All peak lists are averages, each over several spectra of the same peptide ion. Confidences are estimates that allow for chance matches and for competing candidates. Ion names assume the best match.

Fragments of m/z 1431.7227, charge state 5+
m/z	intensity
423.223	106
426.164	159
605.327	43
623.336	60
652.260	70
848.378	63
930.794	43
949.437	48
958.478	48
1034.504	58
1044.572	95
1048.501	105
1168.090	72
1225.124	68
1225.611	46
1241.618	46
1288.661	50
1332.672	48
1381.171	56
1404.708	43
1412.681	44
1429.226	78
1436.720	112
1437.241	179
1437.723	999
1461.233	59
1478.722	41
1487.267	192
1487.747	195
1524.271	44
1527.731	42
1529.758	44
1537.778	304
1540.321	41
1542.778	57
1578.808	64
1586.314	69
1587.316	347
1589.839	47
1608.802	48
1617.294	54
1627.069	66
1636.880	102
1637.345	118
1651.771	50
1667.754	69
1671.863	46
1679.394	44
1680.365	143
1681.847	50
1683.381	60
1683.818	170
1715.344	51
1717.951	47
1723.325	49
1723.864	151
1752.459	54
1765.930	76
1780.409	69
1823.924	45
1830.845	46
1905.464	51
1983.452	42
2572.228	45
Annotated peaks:
y9: 1044.572
y14: 1636.880
y26(2+): 1437.723
y27(2+): 1487.267
y28(2+): 1537.778
y29(2+): 1587.316
y31(2+): 1680.365
y32(2+): 1723.864
y33(2+): 1780.409
y34(2+): 1823.924
y35(2+): 1905.464
b3: 426.164
b5: 652.260
b7: 848.378
b8: 949.437
b9: 1048.501
y26-NH3(2+): 1429.226
y27-NH3(2+): 1478.722
y29-NH3(2+): 1578.808
y31-NH3(2+): 1671.863
y32-NH3(2+): 1715.344
b24-H2O: 2572.228
int PEPV: 423.223
int PEPVTV: 623.336
y27(2+) 13C: 1487.747
Possible identities:
* DYFPEPVTVSWNSGALTSGVHTFPAVLQSSGLYSLSSVVTVPSSSLGTQTYICNVNHKPSNTKVDKR, probability 0.90
Modified residues: none; Chemical formula: C318H494N84O102S; Calculated mass: 7153.5771 Da; Matched intensity: 60%; Stretches of unproven order: D1-F3, P4-E5, P6-V7, S10-L32, S37-V38, P42-C53, N54-K58, P59-R67

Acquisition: Precursor fragmentation: HCD.